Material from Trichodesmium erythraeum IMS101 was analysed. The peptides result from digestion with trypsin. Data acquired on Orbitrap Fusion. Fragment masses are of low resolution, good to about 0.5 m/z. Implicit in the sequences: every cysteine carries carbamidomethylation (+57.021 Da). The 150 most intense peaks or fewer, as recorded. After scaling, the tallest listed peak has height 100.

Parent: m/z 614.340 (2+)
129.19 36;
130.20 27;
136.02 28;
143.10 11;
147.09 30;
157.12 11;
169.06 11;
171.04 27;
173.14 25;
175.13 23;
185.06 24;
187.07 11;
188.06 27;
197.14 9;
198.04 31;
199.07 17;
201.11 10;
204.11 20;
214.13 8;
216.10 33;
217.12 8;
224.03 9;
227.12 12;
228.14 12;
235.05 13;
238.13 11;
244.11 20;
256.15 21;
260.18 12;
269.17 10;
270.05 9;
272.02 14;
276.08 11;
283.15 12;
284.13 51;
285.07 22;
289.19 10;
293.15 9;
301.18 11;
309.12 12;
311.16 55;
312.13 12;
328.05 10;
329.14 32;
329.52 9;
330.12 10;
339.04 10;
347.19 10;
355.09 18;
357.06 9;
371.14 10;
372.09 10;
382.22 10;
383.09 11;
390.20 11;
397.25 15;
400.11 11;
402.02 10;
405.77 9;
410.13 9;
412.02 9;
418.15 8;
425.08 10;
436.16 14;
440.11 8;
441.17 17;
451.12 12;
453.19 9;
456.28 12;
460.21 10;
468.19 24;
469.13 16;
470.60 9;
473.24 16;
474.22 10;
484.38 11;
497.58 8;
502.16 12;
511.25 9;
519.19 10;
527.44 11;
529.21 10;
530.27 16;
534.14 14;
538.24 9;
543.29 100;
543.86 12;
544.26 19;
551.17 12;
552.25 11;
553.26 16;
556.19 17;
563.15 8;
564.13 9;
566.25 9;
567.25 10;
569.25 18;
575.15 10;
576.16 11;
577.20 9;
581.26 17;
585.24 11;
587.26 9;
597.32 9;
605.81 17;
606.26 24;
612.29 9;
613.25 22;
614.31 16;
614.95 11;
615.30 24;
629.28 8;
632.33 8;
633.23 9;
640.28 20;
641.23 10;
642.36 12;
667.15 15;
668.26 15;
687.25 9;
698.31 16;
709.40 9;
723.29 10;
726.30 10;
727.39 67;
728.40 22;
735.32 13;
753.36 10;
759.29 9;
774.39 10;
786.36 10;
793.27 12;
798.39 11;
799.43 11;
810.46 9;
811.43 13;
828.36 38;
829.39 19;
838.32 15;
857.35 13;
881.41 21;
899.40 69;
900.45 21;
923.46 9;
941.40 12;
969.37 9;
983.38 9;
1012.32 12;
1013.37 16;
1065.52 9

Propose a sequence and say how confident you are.
#1 NTIATPSPWIK, 99%

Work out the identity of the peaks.
147.09 (y1), 188.06 (a2), 198.04 (b2-H2O), 216.10 (b2), 260.18 (y2), 301.18 (a3), 311.16 (b3-H2O), 329.14 (b3), 400.11 (b4), 543.29 (y4), 581.26 (b6-NH3), 668.26 (b7-NH3), 727.39 (y6), 728.40 (y6 isotope), 828.36 (y7), 829.39 (y7 isotope), 899.40 (y8), 900.45 (y8 isotope)